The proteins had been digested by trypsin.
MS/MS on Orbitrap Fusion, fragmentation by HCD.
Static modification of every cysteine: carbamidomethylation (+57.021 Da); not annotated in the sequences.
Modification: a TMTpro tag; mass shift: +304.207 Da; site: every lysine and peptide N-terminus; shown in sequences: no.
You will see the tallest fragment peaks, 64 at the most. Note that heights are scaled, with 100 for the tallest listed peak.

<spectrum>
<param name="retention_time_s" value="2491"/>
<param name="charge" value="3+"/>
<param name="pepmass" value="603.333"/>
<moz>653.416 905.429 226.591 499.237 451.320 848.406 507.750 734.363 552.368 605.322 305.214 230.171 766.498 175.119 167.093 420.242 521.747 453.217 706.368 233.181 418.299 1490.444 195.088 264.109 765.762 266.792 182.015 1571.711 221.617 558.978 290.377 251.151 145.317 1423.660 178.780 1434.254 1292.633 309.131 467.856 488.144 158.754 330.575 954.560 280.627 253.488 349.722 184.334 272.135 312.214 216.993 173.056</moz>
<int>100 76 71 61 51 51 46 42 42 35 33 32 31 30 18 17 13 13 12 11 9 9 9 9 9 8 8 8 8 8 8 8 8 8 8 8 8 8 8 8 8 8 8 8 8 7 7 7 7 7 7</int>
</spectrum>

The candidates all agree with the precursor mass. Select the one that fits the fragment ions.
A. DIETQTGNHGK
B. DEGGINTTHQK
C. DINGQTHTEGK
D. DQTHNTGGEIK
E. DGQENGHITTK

It is E, DGQENGHITTK.

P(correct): 99%
Fragment assignments:
167.093 → internal-GH-CO
195.088 → internal-GH
251.151 → internal-HI
305.214 → cleaved tag
309.131 → internal-NGH
420.242 → b1+
451.320 → y1+
521.747 → b7++
552.368 → y2+
605.322 → b3+
653.416 → y3+
706.368 → a4+
734.363 → b4+
766.498 → y4+
848.406 → b5+
905.429 → b6+